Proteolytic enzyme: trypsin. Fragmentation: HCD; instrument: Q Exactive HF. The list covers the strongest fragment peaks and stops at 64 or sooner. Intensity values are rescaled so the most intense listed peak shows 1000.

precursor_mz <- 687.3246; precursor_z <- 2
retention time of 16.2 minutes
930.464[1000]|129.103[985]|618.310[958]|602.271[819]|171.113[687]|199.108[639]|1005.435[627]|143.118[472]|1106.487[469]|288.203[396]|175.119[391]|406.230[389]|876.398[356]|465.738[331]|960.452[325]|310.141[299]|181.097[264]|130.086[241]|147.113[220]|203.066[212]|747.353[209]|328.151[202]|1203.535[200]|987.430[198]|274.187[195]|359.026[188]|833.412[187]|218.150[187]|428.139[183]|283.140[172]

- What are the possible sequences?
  {"AVPTEEEPDSTAK": "very high"}

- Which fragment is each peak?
  * 147.113 = y1
* 218.150 = y2
* 406.230 = y4
* 618.310 = y6
* 747.353 = y7
* 876.398 = y8
* 1005.435 = y9
* 1106.487 = y10
* 1203.535 = y11
* 602.271 = y11^2+
* 171.113 = b2
* 129.103 = y1-H2O
* 130.086 = y1-NH3
* 987.430 = y9-H2O
* 143.118 = a2
* 181.097 = internal PT-H2O
* 199.108 = internal PT
* 203.066 = internal DS
* 310.141 = internal PTE-H2O
* 328.151 = internal PTE

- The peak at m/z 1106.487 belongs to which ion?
  m/z 1106.487: y10, the last 10 residues (TEEEPDSTAK), charge 1+.

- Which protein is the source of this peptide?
  Hydroxyproline dehydrogenase (Prodh2, Q8VCZ9), residues 110 to 122.

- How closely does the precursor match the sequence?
  Referenced to the computed m/z of 687.3252, the error is -0.8 ppm.

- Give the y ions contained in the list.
  y1, y2, y4, y6, y7, y8, y9, y10 and y11.